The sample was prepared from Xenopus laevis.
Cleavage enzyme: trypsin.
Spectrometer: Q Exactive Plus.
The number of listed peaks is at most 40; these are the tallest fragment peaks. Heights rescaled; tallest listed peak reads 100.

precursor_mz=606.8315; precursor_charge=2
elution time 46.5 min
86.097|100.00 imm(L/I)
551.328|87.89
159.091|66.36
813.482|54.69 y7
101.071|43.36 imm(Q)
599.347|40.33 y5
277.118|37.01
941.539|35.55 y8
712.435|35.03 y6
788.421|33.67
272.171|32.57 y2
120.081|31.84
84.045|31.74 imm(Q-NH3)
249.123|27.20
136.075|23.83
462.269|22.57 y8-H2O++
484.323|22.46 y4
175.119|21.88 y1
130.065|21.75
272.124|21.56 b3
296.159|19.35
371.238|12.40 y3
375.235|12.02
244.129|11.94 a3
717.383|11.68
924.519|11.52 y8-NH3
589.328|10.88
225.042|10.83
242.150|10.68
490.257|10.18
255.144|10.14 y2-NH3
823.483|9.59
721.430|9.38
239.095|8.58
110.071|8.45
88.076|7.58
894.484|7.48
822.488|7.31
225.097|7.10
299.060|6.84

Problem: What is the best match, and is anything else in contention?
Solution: DGVQTLDIVPR [near certain, 99%]